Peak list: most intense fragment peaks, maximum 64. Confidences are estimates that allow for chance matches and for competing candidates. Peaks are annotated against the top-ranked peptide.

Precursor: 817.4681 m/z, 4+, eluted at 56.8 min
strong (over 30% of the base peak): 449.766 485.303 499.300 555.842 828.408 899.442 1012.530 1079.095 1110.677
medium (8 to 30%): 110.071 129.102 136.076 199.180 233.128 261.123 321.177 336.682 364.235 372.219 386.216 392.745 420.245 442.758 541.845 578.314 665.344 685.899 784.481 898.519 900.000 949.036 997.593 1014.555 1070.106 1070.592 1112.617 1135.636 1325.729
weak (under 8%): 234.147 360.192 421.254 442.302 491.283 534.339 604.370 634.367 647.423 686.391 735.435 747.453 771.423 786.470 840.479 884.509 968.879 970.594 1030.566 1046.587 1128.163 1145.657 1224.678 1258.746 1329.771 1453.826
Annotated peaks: 234.147 = y2 +SK | 321.177 = y3 +S | 420.245 = y4 +V | 491.283 = y5 +A | 578.314 = y6 +S | 665.344 = y7 +S | 828.408 = y8 +Y | 899.442 = y9 +A | 1012.530 = y10 +L | 1224.678 = y12 +LV | 1325.729 = y13 +T | 1453.826 = y14 +K | 949.036 = y19++ | 1030.566 = y20++ +Y | 1079.095 = y21++ +P | 1135.636 = y22++ +L | 364.235 = b3 +LLH | 421.254 = b4 +G | 534.339 = b5 +L | 647.423 = b6 +I | 784.481 = b7 +H | 392.745 = b7++ | 898.519 = b8 +N | 449.766 = b8++ | 997.593 = b9 +V | 499.300 = b9++ | 1110.677 = b10 +L | 555.842 = b10++ | 604.370 = b11++ +P | 685.899 = b12++ +Y | 735.435 = b13++ +V | 1128.163 = b21++ | 129.102 = y1-H2O | 199.180 = a2 | 233.128 = internal PY-CO | 261.123 = internal PY | 360.192 = internal PYV | 442.302 = internal VKTL | 110.071 = immonium H | 136.076 = immonium Y
Top candidate: LLHGLIHNVLPYVGTSVKTLVLAYSSAVSSK
Match probability: 99%
Modifications: none | Chemical formula: C151H248N38O42 | Calculated mass: 3265.8438 Da | Backbone bonds with an ion: 23 of 30 | Species: Homo sapiens | Measured neutral mass: 3265.843 Da | Order taken from the database: L1-H3, G14-V17, L20-V21, S30-K31

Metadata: Biological source: Homo sapiens. The digest was prepared with trypsin. The technique used to fragment the peptides was HCD.